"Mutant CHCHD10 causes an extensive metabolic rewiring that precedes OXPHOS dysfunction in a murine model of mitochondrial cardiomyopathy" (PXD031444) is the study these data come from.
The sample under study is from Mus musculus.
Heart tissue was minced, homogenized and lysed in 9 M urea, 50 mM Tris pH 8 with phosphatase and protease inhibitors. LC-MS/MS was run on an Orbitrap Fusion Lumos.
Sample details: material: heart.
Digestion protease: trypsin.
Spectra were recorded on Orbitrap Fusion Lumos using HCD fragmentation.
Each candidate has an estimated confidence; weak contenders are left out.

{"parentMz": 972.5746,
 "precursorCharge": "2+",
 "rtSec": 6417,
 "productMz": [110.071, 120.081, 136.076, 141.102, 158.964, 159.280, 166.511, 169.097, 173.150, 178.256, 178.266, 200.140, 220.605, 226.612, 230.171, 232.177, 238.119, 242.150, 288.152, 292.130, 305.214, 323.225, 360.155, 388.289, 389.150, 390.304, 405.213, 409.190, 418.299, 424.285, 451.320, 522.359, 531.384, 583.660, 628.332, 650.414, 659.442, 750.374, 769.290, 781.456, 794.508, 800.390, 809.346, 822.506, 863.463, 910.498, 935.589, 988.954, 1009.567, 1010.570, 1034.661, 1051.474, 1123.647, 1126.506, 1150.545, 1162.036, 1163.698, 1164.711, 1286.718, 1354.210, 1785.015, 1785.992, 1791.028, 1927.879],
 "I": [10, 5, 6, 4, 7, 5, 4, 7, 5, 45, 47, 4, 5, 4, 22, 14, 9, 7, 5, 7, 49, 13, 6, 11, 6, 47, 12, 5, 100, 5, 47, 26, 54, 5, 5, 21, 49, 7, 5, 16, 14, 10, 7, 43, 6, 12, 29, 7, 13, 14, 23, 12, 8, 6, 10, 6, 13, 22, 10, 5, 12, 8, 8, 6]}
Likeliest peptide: (+304.21)-IIQYIVEMQAK(+304.21)
Posterior probability: 0.90
Mods: a TMTpro tag on the N-terminus and a TMTpro tag on K11
Monoisotopic mass: 1943.1411 Da
Bond coverage: 10 of 10
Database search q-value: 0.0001
Neutral mass: 1943.135 Da
Marked peaks:
| m/z | ion |
|---|---|
| 136.076 | Imm-Y |
| 242.150 | internal IQ |
| 292.130 | internal QY |
| 305.214 | intact tag |
| 389.150 | internal EMQ |
| 390.304 | a1 |
| 405.213 | internal IQY |
| 418.299 | b1 |
| 451.320 | y1 |
| 522.359 | y2 |
| 531.384 | b2 |
| 650.414 | y3 |
| 659.442 | b3 |
| 781.456 | y4 |
| 794.508 | a4 |
| 822.506 | b4 |
| 910.498 | y5 |
| 935.589 | b5 |
| 1009.567 | y6 |
| 1010.570 | y6 M+1 |
| 1034.661 | b6 |
| 1163.698 | b7 |